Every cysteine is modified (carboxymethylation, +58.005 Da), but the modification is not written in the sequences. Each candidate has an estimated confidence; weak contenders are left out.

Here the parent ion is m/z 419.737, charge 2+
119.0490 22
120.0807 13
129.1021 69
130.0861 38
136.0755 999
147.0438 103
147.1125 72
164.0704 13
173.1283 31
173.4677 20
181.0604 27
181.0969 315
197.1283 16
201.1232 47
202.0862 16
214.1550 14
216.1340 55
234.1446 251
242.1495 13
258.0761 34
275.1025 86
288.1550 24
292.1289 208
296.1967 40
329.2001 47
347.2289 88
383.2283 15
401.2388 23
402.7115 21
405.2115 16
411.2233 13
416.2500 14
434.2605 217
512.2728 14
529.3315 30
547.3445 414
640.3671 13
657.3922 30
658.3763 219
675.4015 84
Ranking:
1) YQISLSK - confident
Formula: C38H63N9O12
Cleavages seen: 6 of 6
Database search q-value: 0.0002
Neutral mass: 837.459 Da
Peaks accounted for:
136.08,immonium Y
547.34,y5
234.14,y2
658.38,y6-NH3
434.26,y4
292.13,b2
347.23,y3
275.10,b2-NH3
675.40,y6
147.11,y1
129.10,y1-H2O
216.13,y2-H2O
329.20,y6-H2O^2
201.12,internal-IS
130.09,y1-NH3
173.13,internal-IS-CO
529.33,y5-H2O
657.39,y6-H2O
288.16,internal-SLS
401.24,internal-ISLS
405.21,b3
416.25,y4-H2O
214.16,internal-QI-CO
411.22,p-NH3^2
242.15,internal-QI

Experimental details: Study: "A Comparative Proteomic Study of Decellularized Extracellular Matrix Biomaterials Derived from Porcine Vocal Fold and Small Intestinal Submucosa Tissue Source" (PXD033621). Derived from Sus scrofa. Sample details: material: vocal fold; treatment: decellularized. Proteins were subjected to digestion with trypsin. The spectra were recorded on Orbitrap Fusion.